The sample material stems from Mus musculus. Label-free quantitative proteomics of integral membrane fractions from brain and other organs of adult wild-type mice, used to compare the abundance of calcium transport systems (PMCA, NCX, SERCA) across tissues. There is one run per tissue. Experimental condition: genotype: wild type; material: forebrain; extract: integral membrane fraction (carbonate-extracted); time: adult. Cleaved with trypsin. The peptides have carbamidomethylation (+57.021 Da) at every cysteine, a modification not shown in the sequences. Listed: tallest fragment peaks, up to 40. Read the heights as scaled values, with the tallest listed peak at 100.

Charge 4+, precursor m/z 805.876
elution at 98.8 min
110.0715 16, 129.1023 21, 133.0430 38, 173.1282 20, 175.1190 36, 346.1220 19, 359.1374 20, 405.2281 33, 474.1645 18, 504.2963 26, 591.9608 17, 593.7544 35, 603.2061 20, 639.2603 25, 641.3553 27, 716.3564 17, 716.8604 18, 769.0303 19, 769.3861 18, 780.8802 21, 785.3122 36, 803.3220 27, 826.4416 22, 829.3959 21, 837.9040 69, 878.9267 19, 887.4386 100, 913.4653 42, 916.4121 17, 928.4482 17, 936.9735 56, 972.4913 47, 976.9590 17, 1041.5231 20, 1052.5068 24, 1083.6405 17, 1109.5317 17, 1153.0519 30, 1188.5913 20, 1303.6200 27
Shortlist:
#1 CPTDELSLSNCAVVNEKDFQSGQHVMVR: 98%
Chemical formula: C133H214N40O47S3
Backbone bonds with an ion: 22 of 27
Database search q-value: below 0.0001
Residues whose order the peaks leave open: C1-T3, L6-S7, G22-Q23, M26-V27
Marked peaks:
m/z 110.0715: immonium H
m/z 133.0430: a1
m/z 175.1190: y1
m/z 346.1220: int. TDE
m/z 359.1374: b3
m/z 405.2281: y3
m/z 474.1645: b4
m/z 504.2963: y4
m/z 591.9608: y15(3+)
m/z 603.2061: b5
m/z 641.3553: y5
m/z 716.3564: y12(2+)
m/z 716.8604: y12(2+) isotope
m/z 769.0303: y20(3+)
m/z 780.8802: y13(2+)
m/z 785.3122: b7-18
m/z 803.3220: b7
m/z 826.4416: y7
m/z 829.3959: y14-17(2+)
m/z 837.9040: y14(2+)
m/z 878.9267: y15-17(2+)
m/z 887.4386: y15(2+)
m/z 913.4653: y8
m/z 916.4121: b8
m/z 936.9735: y16(2+)
m/z 972.4913: y17(2+)
m/z 1041.5231: y9
m/z 1052.5068: y18(2+)
m/z 1109.5317: y19(2+)
m/z 1153.0519: y20(2+)
m/z 1188.5913: y10
m/z 1303.6200: y11